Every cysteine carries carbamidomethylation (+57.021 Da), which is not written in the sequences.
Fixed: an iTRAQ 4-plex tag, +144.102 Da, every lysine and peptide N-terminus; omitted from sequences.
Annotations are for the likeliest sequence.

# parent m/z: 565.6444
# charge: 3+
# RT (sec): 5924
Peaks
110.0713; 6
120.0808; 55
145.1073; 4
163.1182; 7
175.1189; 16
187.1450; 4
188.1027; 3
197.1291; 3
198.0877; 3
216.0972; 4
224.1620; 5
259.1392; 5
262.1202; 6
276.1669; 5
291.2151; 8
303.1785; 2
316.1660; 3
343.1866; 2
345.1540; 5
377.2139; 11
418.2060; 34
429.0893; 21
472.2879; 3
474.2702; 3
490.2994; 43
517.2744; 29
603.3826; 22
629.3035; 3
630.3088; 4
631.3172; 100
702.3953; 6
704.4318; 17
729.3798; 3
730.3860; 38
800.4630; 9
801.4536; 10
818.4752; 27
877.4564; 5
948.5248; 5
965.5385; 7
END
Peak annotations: 175.1189 (y1); 276.1669 (y2); 377.2139 (y3); 490.2994 (y4); 603.3826 (y5); 704.4318 (y6); 818.4752 (y7); 965.5385 (y8); 303.1785 (b2); 418.2060 (b3); 517.2744 (b4); 631.3172 (b5); 730.3860 (b6); 877.4564 (b7); 259.1392 (y2-NH3); 472.2879 (y4-H2O); 800.4630 (y7-H2O); 801.4536 (y7-NH3); 948.5248 (y8-NH3); 474.2702 (y8-H2O^2); 702.3953 (a6); 188.1027 (internal-NT-CO); 198.0877 (internal-NT-H2O); 216.0972 (internal-NT); 262.1202 (internal-FN); 120.0808 (F immonium)
Candidates: {"GTDVNVFNTILTTR": "99%"}
Modified residues: only the fixed ones | Intensity explained: 86% | Measured neutral mass: 1693.911 Da | Order not shown by the fragments: G1-T2

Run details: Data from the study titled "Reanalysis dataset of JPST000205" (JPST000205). Derived from Homo sapiens. Proteins were proteolysed with trypsin. Instrument: LTQ Orbitrap Velos.